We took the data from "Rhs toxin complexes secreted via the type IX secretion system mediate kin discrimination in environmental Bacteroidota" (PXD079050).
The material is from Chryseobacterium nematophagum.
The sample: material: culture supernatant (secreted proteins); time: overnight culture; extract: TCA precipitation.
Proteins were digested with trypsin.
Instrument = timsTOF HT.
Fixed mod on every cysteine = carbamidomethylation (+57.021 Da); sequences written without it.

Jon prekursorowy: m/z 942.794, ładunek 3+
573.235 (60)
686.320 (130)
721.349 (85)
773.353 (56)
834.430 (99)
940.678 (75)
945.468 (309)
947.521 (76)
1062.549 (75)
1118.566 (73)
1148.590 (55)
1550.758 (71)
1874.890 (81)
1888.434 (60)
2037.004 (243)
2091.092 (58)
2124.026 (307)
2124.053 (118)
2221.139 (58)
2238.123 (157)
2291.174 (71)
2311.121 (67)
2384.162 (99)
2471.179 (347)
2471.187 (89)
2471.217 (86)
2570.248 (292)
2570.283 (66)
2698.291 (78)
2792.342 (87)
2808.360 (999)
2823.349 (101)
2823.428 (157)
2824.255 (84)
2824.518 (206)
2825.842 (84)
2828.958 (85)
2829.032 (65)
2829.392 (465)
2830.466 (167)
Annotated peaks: y_6 at 721.35; y_7 at 834.43; y_8 at 947.52; y_13 at 1550.76; y_16++ at 945.47; y_17 at 2037.00; y_18 at 2124.03; y_20 at 2384.16; y_21 at 2471.18; y_22 at 2570.25; y_23 at 2698.29; b_5-NH3 at 573.24; b_6-NH3 at 686.32; b_7-NH3 at 773.35
Candidates: {"QQVSM[+15.9949]LSFPELSENCIIIDSESKR": "90%"}
Modifications: oxidation on M5
Molecular formula: C119H196N32O43S2
Calculated mass: 2825.3575 Da
Bond coverage: 11 of 23
Observed mass: 2825.360 Da
Residues whose order the peaks leave open: M5-L6, P9-L11, S12-I16, D19-R24